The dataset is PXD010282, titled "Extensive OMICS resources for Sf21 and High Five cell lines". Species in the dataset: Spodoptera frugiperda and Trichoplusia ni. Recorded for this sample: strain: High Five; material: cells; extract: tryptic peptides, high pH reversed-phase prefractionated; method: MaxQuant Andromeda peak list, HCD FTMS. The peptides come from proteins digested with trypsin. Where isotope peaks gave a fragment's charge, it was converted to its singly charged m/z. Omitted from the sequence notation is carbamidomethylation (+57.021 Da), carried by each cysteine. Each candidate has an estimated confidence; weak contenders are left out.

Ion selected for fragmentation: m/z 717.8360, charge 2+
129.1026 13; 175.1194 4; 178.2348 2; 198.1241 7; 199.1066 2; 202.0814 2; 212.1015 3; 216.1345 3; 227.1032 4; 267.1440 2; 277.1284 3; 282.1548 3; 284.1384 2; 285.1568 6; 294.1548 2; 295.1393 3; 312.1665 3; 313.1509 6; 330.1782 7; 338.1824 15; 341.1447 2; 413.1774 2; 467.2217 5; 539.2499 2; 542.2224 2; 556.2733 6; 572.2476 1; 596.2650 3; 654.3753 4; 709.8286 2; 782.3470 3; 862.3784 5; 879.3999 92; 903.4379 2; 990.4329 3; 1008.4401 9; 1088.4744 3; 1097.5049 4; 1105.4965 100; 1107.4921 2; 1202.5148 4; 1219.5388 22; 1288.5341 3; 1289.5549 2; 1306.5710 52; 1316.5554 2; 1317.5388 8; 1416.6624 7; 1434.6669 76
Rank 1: KSNPEPWEEYR (confident, 99%)
PTMs: none | Calculated monoisotopic mass: 1433.6575 Da | Intensity explained: 87% | Cleavages seen: 10 of 10 | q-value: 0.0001
Peak assignments:
y1+ 175.1194
b2-H2O+ 198.1241
b2-NH3+ 199.1066
SN internal 202.0814
NP internal 212.1015
b2+ 216.1345
PE internal 227.1032
PW internal 284.1384
b3-H2O+ 312.1665
b3-NH3+ 313.1509
b3+ 330.1782
y2+ 338.1824
NPE internal 341.1447
y3+ 467.2217
b5-NH3+ 539.2499
EPWE internal 542.2224
b5+ 556.2733
y4+ 596.2650
y5+ 782.3470
y6-NH3+ 862.3784
y6+ 879.3999
y7-H2O+ 990.4329
y7+ 1008.4401
y8-NH3+ 1088.4744
y8+ 1105.4965
y9-NH3+ 1202.5148
y9+ 1219.5388
y10-NH3+ 1289.5549
y10+ 1306.5710
prec+ 1434.6669